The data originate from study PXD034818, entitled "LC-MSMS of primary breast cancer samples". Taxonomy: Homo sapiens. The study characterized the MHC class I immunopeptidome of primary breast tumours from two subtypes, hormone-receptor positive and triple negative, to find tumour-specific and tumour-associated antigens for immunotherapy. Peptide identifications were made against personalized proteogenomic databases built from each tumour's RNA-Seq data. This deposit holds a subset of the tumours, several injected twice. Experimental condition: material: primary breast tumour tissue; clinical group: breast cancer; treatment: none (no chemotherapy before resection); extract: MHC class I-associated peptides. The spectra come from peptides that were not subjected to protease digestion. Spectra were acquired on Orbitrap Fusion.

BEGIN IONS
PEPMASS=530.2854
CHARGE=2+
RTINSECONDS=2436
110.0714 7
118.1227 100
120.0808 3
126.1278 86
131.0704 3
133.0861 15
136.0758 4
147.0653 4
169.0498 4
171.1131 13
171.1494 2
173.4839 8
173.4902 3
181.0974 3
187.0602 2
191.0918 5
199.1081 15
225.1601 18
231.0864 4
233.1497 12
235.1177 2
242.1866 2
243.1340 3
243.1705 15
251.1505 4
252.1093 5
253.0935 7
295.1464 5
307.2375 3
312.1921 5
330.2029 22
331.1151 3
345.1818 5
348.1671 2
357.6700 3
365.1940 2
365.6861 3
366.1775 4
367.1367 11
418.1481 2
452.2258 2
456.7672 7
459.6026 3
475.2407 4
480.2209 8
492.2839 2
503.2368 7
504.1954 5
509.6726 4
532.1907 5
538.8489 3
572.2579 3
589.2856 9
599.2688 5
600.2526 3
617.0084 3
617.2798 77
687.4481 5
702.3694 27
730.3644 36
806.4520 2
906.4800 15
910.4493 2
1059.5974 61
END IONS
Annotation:
  617.2798 b5
  730.3644 b6
  702.3694 a6
  330.2029 y3
  233.1497 y2
  367.1367 DHN internal
  589.2856 a5
  480.2209 DHNI internal
  503.2368 b4
  110.0714 immonium H
  504.1954 HDHN internal
  599.2688 b5-H2O
  312.1921 y3-H2O
  251.1505 b2
  366.1775 b3
  475.2407 a4
  600.2526 b5-NH3
  365.6861 b6²⁺
  910.4493 b8-H2O
  365.1940 HNI internal
  348.1671 b3-H2O
Hits:
#1 IHDHNIPTL: 0.99
Calculated monoisotopic mass: 1058.5509 Da
Precursor mass error: +5.0 ppm
Matched intensity: 36%
Backbone bonds with an ion: 6 of 8
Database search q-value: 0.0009
From protein: Integrin alpha-L (ITGAL, P20701)
Organism: Homo sapiens
Neutral mass: 1058.556 Da